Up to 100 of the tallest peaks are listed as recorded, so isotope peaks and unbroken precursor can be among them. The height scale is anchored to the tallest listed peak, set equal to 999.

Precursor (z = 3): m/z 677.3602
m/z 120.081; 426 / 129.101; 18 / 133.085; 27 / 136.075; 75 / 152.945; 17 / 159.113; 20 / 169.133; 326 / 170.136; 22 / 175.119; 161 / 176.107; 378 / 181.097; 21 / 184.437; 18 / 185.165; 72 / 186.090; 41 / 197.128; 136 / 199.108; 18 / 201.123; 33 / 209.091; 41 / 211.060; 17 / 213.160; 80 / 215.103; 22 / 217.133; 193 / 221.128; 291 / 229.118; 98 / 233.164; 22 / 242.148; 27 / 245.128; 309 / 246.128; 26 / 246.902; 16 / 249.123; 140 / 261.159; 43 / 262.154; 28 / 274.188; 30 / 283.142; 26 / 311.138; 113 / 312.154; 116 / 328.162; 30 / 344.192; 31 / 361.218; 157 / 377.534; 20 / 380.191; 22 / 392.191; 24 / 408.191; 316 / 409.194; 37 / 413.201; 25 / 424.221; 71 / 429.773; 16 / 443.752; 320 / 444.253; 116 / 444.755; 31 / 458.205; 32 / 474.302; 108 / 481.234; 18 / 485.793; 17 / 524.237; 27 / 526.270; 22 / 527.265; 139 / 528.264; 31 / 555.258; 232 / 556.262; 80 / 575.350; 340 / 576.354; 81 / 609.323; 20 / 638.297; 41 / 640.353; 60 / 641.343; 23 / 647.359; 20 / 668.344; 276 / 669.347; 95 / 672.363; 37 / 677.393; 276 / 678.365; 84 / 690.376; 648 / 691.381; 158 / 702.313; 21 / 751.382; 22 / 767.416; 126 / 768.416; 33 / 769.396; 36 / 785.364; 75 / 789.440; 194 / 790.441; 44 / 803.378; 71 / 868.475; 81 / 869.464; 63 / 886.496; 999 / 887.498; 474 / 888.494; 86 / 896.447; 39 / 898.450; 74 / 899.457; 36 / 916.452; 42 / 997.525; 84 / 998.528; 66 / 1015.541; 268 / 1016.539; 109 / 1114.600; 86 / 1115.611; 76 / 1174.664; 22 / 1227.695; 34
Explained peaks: 120.081 Imm-F, 136.075 Imm-Y, 169.133 internal PV-CO, 170.136 internal PV-CO iso1, 175.119 y1+, 181.097 internal TP-H2O, 185.165 internal LV-CO, 197.128 internal PV, 199.108 internal TP, 201.123 internal LS, 213.160 internal LV, 215.103 internal VD, 217.133 internal PF-CO, 221.128 a2+, 229.118 internal VE, 233.164 internal FL-CO, 245.128 internal PF, 249.123 b2+, 261.159 internal FL, 274.188 y2+, 283.142 internal FY-CO, 311.138 internal FY, 312.154 internal PVD, 328.162 b3-H2O+, 344.192 y3-NH3+, 361.218 y3+, 408.191 internal PFY, 409.194 internal PFY iso1, 413.201 internal PVDT, 424.221 internal YFL, 443.752 y8++, 444.253 y8++ iso1, 444.755 y8++ iso2, 458.205 internal FYF, 474.302 y4+, 555.258 internal PFYF, 556.262 internal PFYF iso1, 575.350 y5+, 576.354 y5+ iso1, 638.297 b5-H2O+, 668.344 internal PFYFL, 669.347 internal PFYFL iso1, 672.363 y6-H2O+, 690.376 y6+, 691.381 y6+ iso1, 767.416 internal PFYFLV, 768.416 internal PFYFLV iso1, 785.364 b6-H2O+, 789.440 y7+, 790.441 y7+ iso1, 803.378 b6+, 868.475 y8-H2O+, 869.464 y8-NH3+, 886.496 y8+, 887.498 y8+ iso1, 888.494 y8+ iso2, 898.450 b7-H2O+, 899.457 b7-H2O+ iso1, 916.452 b7+, 997.525 b8-H2O+, 998.528 b8-H2O+ iso1, 1015.541 b8+, 1016.539 b8+ iso1, 1114.600 y10+, 1115.611 y10+ iso1, 1227.695 y11+
Best match: FTPFYFLVEPVDTLSVR [99%]
Modifications: none
Calculated mass: 2029.0561 Da
Precursor error: +1.3 ppm
Bond coverage: 12 of 16
Protein: Neogenin (NEO1, Q92859)
Organism: Homo sapiens
Precursor neutral mass: 2029.059 Da

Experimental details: Source organism: Homo sapiens. Sample details: material: urine; clinical group: healthy; extract: protein fraction (ultrafiltration retentate, digested); fraction: fraction 3-5; method: LC-MS/MS, Q Exactive. Note that fragmentation was by HCD.